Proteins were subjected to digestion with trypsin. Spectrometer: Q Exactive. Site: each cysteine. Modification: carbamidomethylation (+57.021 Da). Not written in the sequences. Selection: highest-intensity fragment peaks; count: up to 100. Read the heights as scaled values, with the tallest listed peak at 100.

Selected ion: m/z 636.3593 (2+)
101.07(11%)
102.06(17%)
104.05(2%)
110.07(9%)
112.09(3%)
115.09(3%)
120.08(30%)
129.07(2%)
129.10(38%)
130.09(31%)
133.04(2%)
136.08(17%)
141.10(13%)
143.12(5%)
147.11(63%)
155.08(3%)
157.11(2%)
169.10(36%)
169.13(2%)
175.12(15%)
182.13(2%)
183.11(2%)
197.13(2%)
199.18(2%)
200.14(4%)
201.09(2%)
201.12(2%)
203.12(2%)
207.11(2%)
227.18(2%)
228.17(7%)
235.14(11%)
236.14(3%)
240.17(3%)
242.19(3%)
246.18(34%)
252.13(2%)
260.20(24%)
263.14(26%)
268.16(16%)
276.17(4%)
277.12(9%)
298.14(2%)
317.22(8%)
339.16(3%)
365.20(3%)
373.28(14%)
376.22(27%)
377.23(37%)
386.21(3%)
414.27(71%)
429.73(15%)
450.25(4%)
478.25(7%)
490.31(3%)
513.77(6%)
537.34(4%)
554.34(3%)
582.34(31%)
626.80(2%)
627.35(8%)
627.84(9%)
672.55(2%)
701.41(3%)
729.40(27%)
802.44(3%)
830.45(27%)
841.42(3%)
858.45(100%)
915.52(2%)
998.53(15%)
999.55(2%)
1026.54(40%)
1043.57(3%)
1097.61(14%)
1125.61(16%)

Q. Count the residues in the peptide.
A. 12 residues long.

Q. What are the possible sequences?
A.
1. RASAPVFEPAVK (prob. 0.99)

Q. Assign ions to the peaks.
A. imm E (102.06) | imm R-NH3 (112.09) | imm F (120.08) | y1-H2O (129.10) | y1-NH3 (130.09) | internal-AP-CO (141.10) | y1 (147.11) | internal-AP (169.10) | internal-PV-CO (169.13) | internal-PV (197.13) | y2-H2O (228.17) | y2 (246.18) | internal-APV (268.16) | internal-FE (277.12) | internal-EPA (298.14) | y3 (317.22) | b7^2 (365.20) | b4 (386.21) | y4 (414.27) | b8^2 (429.73) | b9^2 (478.25) | b10^2 (513.77) | a6 (554.34) | b6 (582.34) | parent-H2O^2 (627.35) | parent-NH3^2 (627.84) | a7 (701.41) | b7 (729.40) | a8 (830.45) | b8-NH3 (841.42) | b8 (858.45) | b10 (1026.54) | a11 (1097.61) | b11 (1125.61)

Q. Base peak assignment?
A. Assignment for m/z 858.45: b8, i.e. the first 8 residues (RASAPVFE), charge 1+.

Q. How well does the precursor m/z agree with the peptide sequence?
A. The calculated value is m/z 636.3590, and the resulting error is +0.5 ppm.

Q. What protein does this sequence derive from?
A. Tetratricopeptide repeat protein (MXAN_0765, Q1DE92), residues 42 to 53.